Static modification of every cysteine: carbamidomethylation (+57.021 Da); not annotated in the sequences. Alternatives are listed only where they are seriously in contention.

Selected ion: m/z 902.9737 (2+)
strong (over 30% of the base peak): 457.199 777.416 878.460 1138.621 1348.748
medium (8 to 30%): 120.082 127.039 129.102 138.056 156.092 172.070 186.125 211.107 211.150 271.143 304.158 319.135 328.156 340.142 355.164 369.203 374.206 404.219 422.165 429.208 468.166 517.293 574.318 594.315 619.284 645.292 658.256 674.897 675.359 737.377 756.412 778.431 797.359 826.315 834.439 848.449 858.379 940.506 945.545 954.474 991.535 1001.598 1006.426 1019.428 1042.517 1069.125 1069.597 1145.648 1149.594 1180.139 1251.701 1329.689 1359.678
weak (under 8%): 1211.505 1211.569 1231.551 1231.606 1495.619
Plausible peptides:
- GNVGEPLFLTPYIEAGK | 0.99
Mods: none
Chemical formula: C84H129N19O25
Calculated mass: 1803.9407 Da
Bond coverage: 11 of 16
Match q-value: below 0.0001
Observed mass: 1803.933 Da
Matched peaks: y(12)+ at 1348.75, y(8)+ at 878.46, y(10)+ at 1138.62, y(7)+ at 777.42, b(5)+ at 457.20, b(2)+ at 172.07, y(9)+ at 991.54, b(3)+ at 271.14, y(11)+ at 1251.70, y(2)-H2O+ at 186.13, int PYI at 374.21, a(5)+ at 429.21, y(5)+ at 517.29, y(4)+ at 404.22, Imm-F at 120.08, y(1)-H2O+ at 129.10, b(4)+ at 328.16

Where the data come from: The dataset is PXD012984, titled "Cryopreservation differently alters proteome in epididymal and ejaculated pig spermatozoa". Species sampled: Sus scrofa domesticus. Recorded for this sample: material: spermatozoa. Cleavage enzyme: trypsin. Measured on TripleTOF 5600.